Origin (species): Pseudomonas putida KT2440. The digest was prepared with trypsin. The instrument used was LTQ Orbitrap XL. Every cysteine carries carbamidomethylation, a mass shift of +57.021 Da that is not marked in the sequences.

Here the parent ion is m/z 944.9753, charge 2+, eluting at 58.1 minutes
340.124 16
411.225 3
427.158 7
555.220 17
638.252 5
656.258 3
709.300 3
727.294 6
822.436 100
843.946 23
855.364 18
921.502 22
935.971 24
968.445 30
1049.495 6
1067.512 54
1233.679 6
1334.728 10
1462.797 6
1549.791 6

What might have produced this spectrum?
#1 SDHSGATAQIVPGKEYTK, 0.99

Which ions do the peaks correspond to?
340.124 b3+; 411.225 y3+; 427.158 b4+; 555.220 b6+; 638.252 b7-H2O+; 656.258 b7+; 709.300 b8-H2O+; 727.294 b8+; 822.436 y7+; 843.946 y16++; 855.364 b9+; 921.502 y8+; 935.971 precursor-H2O++; 968.445 b10+; 1049.495 b11-H2O+; 1067.512 b11+; 1233.679 y11+; 1334.728 y12+; 1462.797 y14+; 1549.791 y15+

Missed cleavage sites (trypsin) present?
The peptide has 1, after K14.

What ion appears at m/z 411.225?
Ion y3+ is the peak at m/z 411.225: the last 3 residues (YTK), charge 1+.

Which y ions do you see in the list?
y3, y7, y8, y11, y12, y14, y15 and y16.

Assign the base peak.
Peak at m/z 822.436, assigned y7+: the last 7 residues (PGKEYTK), charge 1+.